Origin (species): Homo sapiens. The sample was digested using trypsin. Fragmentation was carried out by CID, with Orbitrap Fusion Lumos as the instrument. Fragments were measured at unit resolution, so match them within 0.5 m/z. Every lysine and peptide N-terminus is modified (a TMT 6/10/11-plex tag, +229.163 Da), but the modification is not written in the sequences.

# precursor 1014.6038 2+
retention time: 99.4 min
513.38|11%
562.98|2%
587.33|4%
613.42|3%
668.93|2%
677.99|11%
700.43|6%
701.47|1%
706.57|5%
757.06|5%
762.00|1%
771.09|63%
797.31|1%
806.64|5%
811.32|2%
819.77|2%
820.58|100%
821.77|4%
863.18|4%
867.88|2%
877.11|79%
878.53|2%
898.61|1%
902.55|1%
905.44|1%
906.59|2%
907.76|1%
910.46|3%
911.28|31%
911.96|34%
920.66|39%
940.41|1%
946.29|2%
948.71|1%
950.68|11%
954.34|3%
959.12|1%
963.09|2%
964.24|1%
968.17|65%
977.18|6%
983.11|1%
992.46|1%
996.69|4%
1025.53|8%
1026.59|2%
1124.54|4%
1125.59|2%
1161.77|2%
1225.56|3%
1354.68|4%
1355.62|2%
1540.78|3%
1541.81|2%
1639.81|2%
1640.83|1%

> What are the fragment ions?
- b1 +K, 587.33
- b2 +L, 700.43
- b4 +PI, 910.46
- b5 +D, 1025.53
- b5++, 513.38
- b6 +V, 1124.54
- b7 +T, 1225.56
- b7++, 613.42
- b8 +E, 1354.68
- b8++, 677.99
- b10 +GE, 1540.78
- b10++, 771.09
- b11 +V, 1639.81
- b11++, 820.58
- b12++ +I, 877.11
- b13++ +S, 920.66
- b2 isotope, 701.47
- b5 isotope, 1026.59
- b6 isotope, 1125.59
- b8 isotope, 1355.62
- b10 isotope, 1541.81
- b11 isotope, 1640.83

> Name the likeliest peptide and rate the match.
KLPIDVTEGEVISLG
ID confidence: almost certain

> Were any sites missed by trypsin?
1, located after K1.